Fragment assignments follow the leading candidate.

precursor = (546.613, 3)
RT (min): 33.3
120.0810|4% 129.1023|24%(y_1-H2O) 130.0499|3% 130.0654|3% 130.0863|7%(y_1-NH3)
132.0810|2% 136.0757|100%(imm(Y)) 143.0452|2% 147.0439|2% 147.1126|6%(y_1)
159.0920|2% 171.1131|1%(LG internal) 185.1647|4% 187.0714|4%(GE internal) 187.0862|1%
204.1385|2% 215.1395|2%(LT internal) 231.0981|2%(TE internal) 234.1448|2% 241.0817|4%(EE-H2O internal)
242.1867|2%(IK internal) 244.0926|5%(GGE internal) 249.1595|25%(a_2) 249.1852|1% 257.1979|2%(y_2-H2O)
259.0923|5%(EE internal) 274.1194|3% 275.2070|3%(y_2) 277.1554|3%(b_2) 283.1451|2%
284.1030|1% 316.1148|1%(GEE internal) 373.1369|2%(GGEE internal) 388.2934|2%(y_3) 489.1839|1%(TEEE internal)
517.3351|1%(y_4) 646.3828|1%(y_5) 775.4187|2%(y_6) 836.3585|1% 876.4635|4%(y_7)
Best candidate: YLGGEELTEEEIKK 99%
PTMs: none
Molecular formula: C72H116N16O27
Bond coverage: 8 of 13
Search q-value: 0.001
Stretches of unproven order: Y1-L2, G3-L7

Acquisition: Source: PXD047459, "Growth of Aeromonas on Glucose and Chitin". Organisms in this study: Aeromonas bestiarum and Aeromonas rivuli. The sample: strain: DSM 13956; material: culture supernatant (secretome); medium: M9 minimal medium with amorphous chitin 0.5 g/L. The digestion used trypsin. Tandem mass spectra were obtained on Q Exactive HF by means of HCD fragmentation.